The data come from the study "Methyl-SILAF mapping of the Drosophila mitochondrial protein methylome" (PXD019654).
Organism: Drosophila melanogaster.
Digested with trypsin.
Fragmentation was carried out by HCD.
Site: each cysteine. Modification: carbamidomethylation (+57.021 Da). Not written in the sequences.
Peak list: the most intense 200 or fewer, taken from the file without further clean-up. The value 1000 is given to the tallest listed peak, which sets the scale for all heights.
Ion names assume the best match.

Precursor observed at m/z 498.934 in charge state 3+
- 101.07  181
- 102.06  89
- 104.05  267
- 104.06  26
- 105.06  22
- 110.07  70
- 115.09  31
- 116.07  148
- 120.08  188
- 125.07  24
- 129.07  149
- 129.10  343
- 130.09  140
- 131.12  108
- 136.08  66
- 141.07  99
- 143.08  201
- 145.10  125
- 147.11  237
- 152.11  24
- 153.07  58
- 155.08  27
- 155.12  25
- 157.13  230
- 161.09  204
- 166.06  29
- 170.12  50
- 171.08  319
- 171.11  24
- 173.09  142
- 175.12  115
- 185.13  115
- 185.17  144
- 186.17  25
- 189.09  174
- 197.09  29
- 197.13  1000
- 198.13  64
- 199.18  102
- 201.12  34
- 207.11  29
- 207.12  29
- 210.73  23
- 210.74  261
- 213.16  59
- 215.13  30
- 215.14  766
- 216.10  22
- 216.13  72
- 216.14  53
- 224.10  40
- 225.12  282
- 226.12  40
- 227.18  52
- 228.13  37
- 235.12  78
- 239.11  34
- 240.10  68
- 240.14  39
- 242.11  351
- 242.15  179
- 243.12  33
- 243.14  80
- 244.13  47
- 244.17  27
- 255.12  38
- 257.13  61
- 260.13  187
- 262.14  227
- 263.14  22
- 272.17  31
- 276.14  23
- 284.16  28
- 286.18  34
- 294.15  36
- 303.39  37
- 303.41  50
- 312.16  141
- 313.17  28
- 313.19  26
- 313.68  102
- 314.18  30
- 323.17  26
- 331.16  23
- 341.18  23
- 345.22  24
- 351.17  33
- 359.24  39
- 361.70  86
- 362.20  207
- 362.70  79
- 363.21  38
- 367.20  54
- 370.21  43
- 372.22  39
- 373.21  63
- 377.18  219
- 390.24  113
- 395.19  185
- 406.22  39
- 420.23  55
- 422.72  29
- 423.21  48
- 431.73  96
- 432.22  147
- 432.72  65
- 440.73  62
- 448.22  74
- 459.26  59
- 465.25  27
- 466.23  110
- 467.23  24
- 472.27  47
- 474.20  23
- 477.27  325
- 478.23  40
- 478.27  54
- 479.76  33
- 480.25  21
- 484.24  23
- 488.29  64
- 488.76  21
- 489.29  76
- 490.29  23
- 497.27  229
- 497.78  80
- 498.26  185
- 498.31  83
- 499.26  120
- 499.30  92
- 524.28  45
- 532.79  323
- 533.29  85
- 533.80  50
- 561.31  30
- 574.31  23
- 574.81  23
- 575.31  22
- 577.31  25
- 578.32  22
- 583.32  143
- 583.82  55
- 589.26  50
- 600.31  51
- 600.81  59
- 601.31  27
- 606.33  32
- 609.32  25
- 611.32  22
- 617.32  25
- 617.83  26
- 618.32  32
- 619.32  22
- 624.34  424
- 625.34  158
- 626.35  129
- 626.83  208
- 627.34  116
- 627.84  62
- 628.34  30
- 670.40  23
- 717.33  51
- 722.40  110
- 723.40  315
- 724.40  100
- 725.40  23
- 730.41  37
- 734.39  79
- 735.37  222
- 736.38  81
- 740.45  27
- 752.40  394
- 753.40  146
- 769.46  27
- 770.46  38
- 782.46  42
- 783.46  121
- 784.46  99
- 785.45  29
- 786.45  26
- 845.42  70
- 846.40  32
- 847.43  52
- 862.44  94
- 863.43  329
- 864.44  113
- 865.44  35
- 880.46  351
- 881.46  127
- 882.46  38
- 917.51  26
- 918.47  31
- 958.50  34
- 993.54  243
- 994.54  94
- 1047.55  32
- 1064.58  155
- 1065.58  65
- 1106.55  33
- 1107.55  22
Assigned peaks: 101.07 -> Imm-Q, 102.06 -> a1, 120.08 -> Imm-F, 129.10 -> y1-H2O, 130.09 -> y1-NH3, 145.10 -> int. TA-CO, 147.11 -> y1, 155.08 -> int. TA-H2O, 157.13 -> int. AL-CO, 161.09 -> int. ST-CO, 171.08 -> int. ST-H2O, 173.09 -> int. TA, 185.13 -> int. AL, 189.09 -> int. ST, 201.12 -> int. LS, 215.14 -> a2, 216.13 -> int. SK, 216.14 -> a2 isotope, 225.12 -> b2-H2O, 242.11 -> int. STA-H2O, 242.15 -> int. LQ, 243.12 -> int. STA-H2O isotope, 243.14 -> b2, 244.13 -> y2-H2O, 257.13 -> int. QQ, 260.13 -> int. STA, 262.14 -> y2, 263.14 -> y2 isotope, 276.14 -> int. QF, 286.18 -> int. TAL, 312.16 -> b3-H2O, 313.19 -> int. ALQ, 331.16 -> int. SKD, 363.21 -> int. FSK, 370.21 -> int. LQQ, 372.22 -> y3-H2O, 373.21 -> y3-NH3, 390.24 -> y3, 431.73 -> y7-H2O^2+, 432.22 -> y7-NH3^2+, 432.72 -> y7-NH3^2+ isotope, 440.73 -> y7^2+, 459.26 -> y4-H2O, 477.27 -> y4, 478.23 -> int. FSKD, 478.27 -> y4 isotope, 484.24 -> b5-H2O, 488.76 -> y8-NH3^2+, 497.27 -> y8^2+, 497.78 -> y8^2+ isotope, 524.28 -> y9-NH3^2+, 532.79 -> y9^2+, 533.29 -> y9^2+ isotope, 533.80 -> y9^2+ 2nd isotope, 574.31 -> y10-H2O^2+, 583.32 -> y10^2+, 583.82 -> y10^2+ isotope, 606.33 -> y5-H2O, 617.32 -> b11^2+, 617.83 -> y11-H2O^2+, 618.32 -> y11-NH3^2+, 624.34 -> y5, 625.34 -> y5 isotope, 626.35 -> y5 2nd isotope, 626.83 -> y11^2+, 627.34 -> y11^2+ isotope, 627.84 -> y11^2+ 2nd isotope, 628.34 -> y11^2+ 3rd isotope, 734.39 -> y6-H2O, 735.37 -> y6-NH3, 736.38 -> y6-NH3 isotope, 752.40 -> y6, 753.40 -> y6 isotope, 862.44 -> y7-H2O, 863.43 -> y7-NH3, 864.44 -> y7-NH3 isotope, 865.44 -> y7-NH3 2nd isotope, 880.46 -> y7, 881.46 -> y7 isotope, 882.46 -> y7 2nd isotope, 993.54 -> y8, 994.54 -> y8 isotope, 1047.55 -> y9-NH3, 1064.58 -> y9, 1065.58 -> y9 isotope
ID: ELSTALQQFSKDK
Conf.: near certain, 99%
Modifications: none; Explained intensity: 58%; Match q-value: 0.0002; Order not shown by the fragments: E1-L2